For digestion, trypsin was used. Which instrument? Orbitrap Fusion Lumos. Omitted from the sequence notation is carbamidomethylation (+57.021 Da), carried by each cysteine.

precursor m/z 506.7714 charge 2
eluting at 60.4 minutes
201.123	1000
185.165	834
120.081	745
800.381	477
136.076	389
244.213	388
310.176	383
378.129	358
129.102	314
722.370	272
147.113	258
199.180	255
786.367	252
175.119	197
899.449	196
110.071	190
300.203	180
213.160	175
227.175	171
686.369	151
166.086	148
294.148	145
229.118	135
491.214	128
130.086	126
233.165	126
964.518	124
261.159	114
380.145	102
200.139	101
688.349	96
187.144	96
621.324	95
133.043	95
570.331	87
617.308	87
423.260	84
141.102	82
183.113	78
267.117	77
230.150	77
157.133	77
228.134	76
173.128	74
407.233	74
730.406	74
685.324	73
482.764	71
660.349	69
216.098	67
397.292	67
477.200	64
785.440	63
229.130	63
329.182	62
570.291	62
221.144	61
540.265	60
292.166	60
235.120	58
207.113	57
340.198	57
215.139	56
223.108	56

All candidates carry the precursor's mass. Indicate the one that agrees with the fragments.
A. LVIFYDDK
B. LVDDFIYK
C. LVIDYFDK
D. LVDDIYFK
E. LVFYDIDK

B (LVDDFIYK). Count the b and y ions that match: 4 for A, 7 for B, 4 for C, 5 for D and 4 for E.

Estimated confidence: 99%
Assignments: 120.08 (imm F) | 129.10 (y1-H2O) | 130.09 (y1-NH3) | 136.08 (imm Y) | 147.11 (y1) | 185.17 (a2) | 213.16 (b2) | 292.17 (y2-H2O) | 310.18 (y2) | 378.13 (int(DDF)) | 423.26 (y3) | 477.20 (int(VDDF)) | 491.21 (int(DDFI)) | 570.33 (y4) | 800.38 (y6) | 899.45 (y7)